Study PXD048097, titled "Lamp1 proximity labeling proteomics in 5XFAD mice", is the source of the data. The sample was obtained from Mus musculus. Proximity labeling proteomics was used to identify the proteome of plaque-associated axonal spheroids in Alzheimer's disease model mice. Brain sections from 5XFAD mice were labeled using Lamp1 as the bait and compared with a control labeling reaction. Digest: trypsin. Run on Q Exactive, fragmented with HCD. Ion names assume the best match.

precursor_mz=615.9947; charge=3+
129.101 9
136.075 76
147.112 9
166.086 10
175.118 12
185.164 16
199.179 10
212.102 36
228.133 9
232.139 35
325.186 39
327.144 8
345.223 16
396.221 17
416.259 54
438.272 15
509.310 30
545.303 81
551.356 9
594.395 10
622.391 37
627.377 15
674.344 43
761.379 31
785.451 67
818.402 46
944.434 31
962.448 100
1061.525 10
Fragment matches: 175.118 [y1 +R], 232.139 [y2 +G], 345.223 [y3 +L], 416.259 [y4 +A], 545.303 [y5 +E], 674.344 [y6 +E], 761.379 [y7 +S], 818.402 [y8 +G], 962.448 [y10 +GS], 1061.525 [y11 +V], 396.221 [b4], 509.310 [b5 +L], 622.391 [b6 +L], 785.451 [b7 +Y], 944.434 [y10-H2O], 594.395 [a6], 212.102 [internal PN], 228.133 [internal NI], 325.186 [internal PNI], 438.272 [internal PNIL], 551.356 [internal PNILL], 136.075 [immonium Y]
Possible identities:
1. APNILLYVGSGSEEALGR - near certain, 99%
PTMs: none | Elemental formula: C81H132N22O27 | Calculated mass: 1844.9632 Da | Matched intensity: 91% | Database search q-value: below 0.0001 | Order not fixed by the main ion series: A1-I4, G9-S10